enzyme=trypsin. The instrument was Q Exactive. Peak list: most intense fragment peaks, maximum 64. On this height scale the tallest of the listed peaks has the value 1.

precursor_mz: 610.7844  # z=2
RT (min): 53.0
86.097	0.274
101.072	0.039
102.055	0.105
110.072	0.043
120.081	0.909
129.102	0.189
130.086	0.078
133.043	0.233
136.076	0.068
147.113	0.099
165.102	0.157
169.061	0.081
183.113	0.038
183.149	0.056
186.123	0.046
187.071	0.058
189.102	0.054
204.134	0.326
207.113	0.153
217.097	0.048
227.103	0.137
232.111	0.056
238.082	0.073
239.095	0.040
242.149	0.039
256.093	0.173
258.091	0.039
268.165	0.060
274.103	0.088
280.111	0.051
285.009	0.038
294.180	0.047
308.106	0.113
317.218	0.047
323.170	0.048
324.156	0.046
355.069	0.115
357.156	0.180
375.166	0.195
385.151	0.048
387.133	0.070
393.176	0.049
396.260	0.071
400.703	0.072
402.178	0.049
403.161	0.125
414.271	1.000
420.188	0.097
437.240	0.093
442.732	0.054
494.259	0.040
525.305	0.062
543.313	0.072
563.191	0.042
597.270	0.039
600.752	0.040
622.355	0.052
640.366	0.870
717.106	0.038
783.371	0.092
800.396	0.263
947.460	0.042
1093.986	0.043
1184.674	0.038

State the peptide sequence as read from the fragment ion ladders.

The precursor is at m/z 610.7844, its charge is 2+, and its neutral mass is 1219.554 Da.

y ladder (C-terminus first), start = water + proton (19.018):
y1 147.113: +128.095 = K
y2 204.134: +57.021 = G
y3 317.218: +113.084 = L/I
y4 414.271: +97.053 = P
y5 543.313: +129.042 = E
y6 640.366: +97.053 = P
y7 800.396: +160.030 = C(+57.02)
y8 947.460: +147.064 = F
Remaining mass between the last y ion and MH+: 273.10 = a gap that may be C(+57.02) + L/I, or S + W (this step gives no order)

In the b series, reading runs from the N-terminus and begins at a proton (1.007):
b ion 187.071: +186.064 = a gap that may be W, or A + D, or E + G (this step gives no order)
b ion 274.103: +87.032 = S

The steps fix <186.064>SFC[Carbamidomethyl]PEPLGK, where a mass stands for residues that they leave open. Mass does not tell L from I, so L stands for either.

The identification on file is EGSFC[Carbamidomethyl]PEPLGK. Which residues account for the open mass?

The gap of 186.064 is EG, calculated 186.064.
Total: 1219.554 Da calculated, 1219.554 Da from the precursor.

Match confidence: 99%
Annotated peaks:
* 86.097 = imm(L/I)
* 102.055 = a_1
* 120.081 = imm(F)
* 129.102 = y_1-H2O
* 130.086 = y_1-NH3
* 133.043 = imm(C(cam))
* 147.113 = y_1
* 169.061 = b_2-H2O
* 186.123 = y_2-H2O
* 187.071 = b_2
* 204.134 = y_2
* 227.103 = int. PE
* 256.093 = b_3-H2O
* 258.091 = int. C[Carbamidomethyl]P
* 268.165 = int. PLG
* 274.103 = b_3
* 280.111 = int. FC[Carbamidomethyl]-CO
* 308.106 = int. FC[Carbamidomethyl]
* 317.218 = y_3
* 324.156 = int. PEP
* 387.133 = int. C[Carbamidomethyl]PE
* 396.260 = y_4-H2O
* 400.703 = y_7^2+
* 403.161 = b_4-H2O
* 414.271 = y_4
* 437.240 = int. PEPL
* 494.259 = int. PEPLG
* 525.305 = y_5-H2O
* 543.313 = y_5
* 563.191 = b_5-H2O
* 622.355 = y_6-H2O
* 640.366 = y_6
* 783.371 = y_7-NH3
* 800.396 = y_7
* 947.460 = y_8